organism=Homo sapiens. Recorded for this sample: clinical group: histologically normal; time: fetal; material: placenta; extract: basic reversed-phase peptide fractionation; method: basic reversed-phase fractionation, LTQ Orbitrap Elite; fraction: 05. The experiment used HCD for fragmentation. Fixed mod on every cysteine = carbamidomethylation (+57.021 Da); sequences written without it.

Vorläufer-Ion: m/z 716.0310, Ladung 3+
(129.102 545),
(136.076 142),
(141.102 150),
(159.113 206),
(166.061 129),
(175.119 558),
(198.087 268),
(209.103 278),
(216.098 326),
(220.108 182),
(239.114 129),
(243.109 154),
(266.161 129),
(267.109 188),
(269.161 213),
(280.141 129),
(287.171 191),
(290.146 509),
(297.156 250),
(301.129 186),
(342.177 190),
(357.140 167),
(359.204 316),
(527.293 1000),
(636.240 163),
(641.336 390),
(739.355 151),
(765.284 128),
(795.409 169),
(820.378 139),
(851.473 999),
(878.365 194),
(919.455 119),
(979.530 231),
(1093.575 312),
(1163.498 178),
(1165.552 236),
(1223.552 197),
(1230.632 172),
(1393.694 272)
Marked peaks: 175.119: y1 +R, 359.204: y3 +PS, 527.293: y5 +PA, 641.336: y6 +N, 851.473: y8 +PL, 979.530: y9 +Q, 1093.575: y10 +N, 1230.632: y11 +H, 1393.694: y12 +Y, 795.409: y14 2+ +PV, 216.098: b3 +AGS, 342.177: y3-NH3, 198.087: b3-H2O, 297.156: b4-H2O, 243.109: int(QN), 301.129: int(YH), 739.355: int(PVYHNQ), 136.076: imm Y
Ranking:
1) AGSVQNPVYHNQPLNPAPSR (confident)
Molecular formula: C93H144N30O29
Calculated monoisotopic mass: 2145.0715 Da
Error: -0.2 ppm
Protein: Epidermal growth factor receptor (EGFR, P00533)
Protein positions: 1102-1121